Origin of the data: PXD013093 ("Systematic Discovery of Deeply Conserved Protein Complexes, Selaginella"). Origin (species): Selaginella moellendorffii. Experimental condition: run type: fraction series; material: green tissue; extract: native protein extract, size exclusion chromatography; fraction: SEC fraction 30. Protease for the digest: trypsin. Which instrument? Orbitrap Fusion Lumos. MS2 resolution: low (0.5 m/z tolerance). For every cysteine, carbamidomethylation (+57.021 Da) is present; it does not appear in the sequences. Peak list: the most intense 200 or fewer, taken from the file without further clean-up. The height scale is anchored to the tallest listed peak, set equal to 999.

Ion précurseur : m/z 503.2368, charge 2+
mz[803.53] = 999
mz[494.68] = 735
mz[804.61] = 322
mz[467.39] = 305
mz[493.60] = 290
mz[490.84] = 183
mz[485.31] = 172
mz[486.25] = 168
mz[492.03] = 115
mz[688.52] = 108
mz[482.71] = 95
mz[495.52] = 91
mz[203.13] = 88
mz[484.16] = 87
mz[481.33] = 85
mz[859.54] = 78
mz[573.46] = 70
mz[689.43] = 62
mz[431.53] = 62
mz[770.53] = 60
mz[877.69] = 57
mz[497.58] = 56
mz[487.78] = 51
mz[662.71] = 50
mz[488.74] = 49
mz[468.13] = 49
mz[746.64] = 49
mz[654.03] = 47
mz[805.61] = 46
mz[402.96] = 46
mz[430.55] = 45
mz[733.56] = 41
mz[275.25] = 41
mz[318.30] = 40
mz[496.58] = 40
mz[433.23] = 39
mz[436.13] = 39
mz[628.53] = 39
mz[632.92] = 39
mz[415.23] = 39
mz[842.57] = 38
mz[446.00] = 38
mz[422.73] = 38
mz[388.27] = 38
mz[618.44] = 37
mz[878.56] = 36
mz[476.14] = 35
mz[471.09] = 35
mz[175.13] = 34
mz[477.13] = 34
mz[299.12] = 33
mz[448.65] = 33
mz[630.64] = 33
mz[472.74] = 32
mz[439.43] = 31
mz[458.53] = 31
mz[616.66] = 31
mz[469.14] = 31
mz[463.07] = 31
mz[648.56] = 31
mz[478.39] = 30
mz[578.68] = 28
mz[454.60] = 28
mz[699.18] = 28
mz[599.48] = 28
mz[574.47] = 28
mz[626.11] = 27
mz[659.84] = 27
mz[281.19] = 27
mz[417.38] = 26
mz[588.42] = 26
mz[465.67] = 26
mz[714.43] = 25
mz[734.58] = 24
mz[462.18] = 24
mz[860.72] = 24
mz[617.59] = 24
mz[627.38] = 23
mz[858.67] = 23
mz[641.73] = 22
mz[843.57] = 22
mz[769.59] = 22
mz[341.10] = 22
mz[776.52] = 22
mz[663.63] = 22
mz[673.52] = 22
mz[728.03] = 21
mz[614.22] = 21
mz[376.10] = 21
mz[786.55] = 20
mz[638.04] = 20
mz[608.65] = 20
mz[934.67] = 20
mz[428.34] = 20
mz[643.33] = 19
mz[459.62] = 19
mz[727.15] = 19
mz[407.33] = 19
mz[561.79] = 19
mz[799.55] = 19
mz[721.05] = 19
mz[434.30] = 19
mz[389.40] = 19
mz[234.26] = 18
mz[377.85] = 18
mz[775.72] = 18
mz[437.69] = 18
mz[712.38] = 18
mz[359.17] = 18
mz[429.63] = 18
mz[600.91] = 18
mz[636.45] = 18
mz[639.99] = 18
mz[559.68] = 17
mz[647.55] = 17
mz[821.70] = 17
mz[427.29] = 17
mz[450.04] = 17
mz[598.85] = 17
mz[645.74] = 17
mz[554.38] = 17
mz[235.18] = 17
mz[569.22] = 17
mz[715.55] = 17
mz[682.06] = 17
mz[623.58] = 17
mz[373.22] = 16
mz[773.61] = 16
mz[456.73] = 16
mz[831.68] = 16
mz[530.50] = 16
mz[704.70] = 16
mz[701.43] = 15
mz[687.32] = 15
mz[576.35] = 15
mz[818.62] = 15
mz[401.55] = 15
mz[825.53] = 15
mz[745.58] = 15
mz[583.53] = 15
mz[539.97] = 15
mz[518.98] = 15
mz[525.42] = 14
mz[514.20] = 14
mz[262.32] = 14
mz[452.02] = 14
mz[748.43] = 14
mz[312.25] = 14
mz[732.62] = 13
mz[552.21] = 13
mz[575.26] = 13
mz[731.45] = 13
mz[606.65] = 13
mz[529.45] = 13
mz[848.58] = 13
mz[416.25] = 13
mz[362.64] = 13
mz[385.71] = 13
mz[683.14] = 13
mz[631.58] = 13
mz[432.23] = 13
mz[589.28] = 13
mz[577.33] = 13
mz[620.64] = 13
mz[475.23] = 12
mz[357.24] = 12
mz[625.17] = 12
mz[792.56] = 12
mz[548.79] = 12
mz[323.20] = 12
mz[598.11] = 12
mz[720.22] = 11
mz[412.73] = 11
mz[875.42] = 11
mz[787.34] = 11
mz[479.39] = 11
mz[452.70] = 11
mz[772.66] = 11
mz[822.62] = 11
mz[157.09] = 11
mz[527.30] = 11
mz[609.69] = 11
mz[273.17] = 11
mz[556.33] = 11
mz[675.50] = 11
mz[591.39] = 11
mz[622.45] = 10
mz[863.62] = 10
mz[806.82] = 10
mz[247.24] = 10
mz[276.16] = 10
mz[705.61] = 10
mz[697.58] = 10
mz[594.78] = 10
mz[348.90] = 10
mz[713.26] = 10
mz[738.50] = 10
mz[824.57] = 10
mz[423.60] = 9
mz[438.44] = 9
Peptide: AMDDANLQK
Probability correct: 99%
Mods: none
Formula: C40H68N12O16S
Error: -0.6 ppm
Share of listed intensity explained: 36%
Cleavages seen: 5 of 8
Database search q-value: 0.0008
Residues the ladder does not order: A1-M2, A5-L7
Assigned peaks:
y2	275.25
y5	573.46
y6	688.52
y7	803.53
b2	203.13
b3	318.30
b4	433.23
b8	859.54
y4-NH3	485.31
b4-H2O	415.23
b7-NH3	714.43
precursor-H2O^2	494.68
b4-H2O 13C	416.25
y5 13C	574.47
y6 13C	689.43
y7 13C	804.61
b8 13C	860.72